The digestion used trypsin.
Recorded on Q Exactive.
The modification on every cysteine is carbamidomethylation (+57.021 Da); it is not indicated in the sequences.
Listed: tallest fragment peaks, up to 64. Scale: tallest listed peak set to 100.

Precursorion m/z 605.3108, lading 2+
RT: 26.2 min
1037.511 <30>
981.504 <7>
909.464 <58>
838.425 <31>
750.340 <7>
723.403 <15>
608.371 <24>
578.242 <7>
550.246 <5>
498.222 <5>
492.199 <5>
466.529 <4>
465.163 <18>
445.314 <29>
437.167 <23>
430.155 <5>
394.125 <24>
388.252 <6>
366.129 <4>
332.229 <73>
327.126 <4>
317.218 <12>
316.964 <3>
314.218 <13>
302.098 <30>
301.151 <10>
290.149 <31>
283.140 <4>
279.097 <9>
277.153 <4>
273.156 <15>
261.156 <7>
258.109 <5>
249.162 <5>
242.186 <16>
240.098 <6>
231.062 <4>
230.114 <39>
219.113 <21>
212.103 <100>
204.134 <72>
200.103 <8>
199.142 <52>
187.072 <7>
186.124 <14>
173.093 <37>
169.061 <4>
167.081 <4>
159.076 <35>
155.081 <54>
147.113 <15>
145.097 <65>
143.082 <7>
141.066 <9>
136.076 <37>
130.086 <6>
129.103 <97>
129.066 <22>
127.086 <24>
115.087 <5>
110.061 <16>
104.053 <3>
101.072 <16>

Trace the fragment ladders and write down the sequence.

The precursor is at m/z 605.3108, its charge is 2+, and its neutral mass is 1208.607 Da.

y ions read from the C-terminal end; the starting point is water plus a proton (19.018):
y1 147.113: +128.095 = K
y2 204.134: +57.021 = G
y3 332.229: +128.095 = K
y4 445.314: +113.085 = L/I
y5 608.371: +163.057 = Y
y6 723.403: +115.032 = D
y7 838.425: +115.022 = D
y8 909.464: +71.039 = A
Last y ion to whole peptide (MH+): 300.15 = a gap that this step does not resolve

Reading from the N-terminal end, the b series starts at a proton (1.007):
b2 173.093: +172.086 = a gap (could be A + T, in either order)
b3 230.114: +57.021 = G
b4 301.151: +71.037 = A

Together the steps give [172.086 Da]GAADDYLKGK, with each open stretch written as its mass. Mass does not tell L from I, so L stands for either.

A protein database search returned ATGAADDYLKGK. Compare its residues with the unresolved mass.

172.086 Da is AT, whose residues add up to 172.085.
Calculated mass 1208.604 Da; observed 1208.607 Da.

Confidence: 99%
Interpreted peaks: {"101.072": "int GA-CO", "115.087": "int AA-CO", "129.066": "int GA", "129.103": "y1-H2O", "130.086": "y1-NH3", "136.076": "Imm-Y", "141.066": "int TG-H2O", "143.082": "int AA", "145.097": "a2", "147.113": "y1", "155.081": "b2-H2O", "159.076": "int TG", "173.093": "b2", "186.124": "y2-H2O", "187.072": "int AD", "200.103": "int GAA", "204.134": "y2", "212.103": "b3-H2O", "230.114": "b3", "231.062": "int DD", "242.186": "int LK", "249.162": "int YL-CO", "258.109": "int AAD", "273.156": "a4", "277.153": "int YL", "279.097": "int DY", "283.140": "b4-H2O", "301.151": "b4", "302.098": "int ADD", "314.218": "y3-H2O", "332.229": "y3", "394.125": "int DDY", "445.314": "y4", "465.163": "int ADDY", "608.371": "y5", "723.403": "y6", "838.425": "y7", "909.464": "y8"}